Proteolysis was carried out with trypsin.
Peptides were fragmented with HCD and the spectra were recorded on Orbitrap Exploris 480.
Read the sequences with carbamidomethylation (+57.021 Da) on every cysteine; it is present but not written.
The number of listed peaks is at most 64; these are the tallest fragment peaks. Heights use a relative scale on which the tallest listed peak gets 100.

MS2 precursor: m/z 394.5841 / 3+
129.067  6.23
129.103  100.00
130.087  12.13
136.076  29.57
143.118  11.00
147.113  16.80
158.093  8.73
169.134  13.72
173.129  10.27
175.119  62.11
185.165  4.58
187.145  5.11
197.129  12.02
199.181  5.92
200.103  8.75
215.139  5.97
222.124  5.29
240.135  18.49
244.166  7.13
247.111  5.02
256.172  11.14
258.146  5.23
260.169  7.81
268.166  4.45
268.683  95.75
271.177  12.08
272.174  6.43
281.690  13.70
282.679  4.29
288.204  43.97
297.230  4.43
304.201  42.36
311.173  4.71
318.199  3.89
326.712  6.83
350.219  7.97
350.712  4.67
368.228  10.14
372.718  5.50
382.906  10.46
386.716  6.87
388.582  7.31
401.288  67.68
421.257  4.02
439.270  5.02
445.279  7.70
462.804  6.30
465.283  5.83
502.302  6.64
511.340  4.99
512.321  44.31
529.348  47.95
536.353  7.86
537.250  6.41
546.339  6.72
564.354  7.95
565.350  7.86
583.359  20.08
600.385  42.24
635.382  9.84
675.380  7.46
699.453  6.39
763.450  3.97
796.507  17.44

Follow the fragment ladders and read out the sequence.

Precursor m/z = 394.5841, charge = 3+, neutral mass = 1180.730 Da.

In the y series, reading runs from the C-terminus and begins at water plus a proton (19.018):
y1 175.119: +156.101 = R
y2 288.204: +113.085 = L/I
y3 401.288: +113.084 = L/I
y4 529.348: +128.060 = Q
y5 600.385: +71.037 = A
y6 699.453: +99.068 = V
y7 796.507: +97.054 = P
End of the y ladder to MH+: 385.23 = an unassigned stretch

Partial sequence: [gap 385.23]PVAQLLR. Leu and Ile weigh the same, so both are written L.

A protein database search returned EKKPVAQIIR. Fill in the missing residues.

385.23: EKK, 385.233 by calculation
Whole peptide: calculated 1180.729 Da, measured 1180.730.

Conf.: confident, 99%
Ions assigned: 158.093 y1-NH3, 169.134 internal PV-CO, 175.119 y1, 197.129 internal PV, 200.103 internal AQ, 240.135 b2-H2O, 258.146 b2, 268.166 internal PVA, 271.177 y2-NH3, 282.679 b5-H2O 2+, 288.204 y2, 318.199 b6-H2O 2+, 368.228 b3-H2O, 388.582 prec-H2O 3+, 401.288 y3, 462.804 y8 2+, 465.283 b4-H2O, 511.340 y4-H2O, 512.321 y4-NH3, 529.348 y4, 564.354 b5-H2O, 583.359 y5-NH3, 600.385 y5, 699.453 y6, 763.450 b7-H2O, 796.507 y7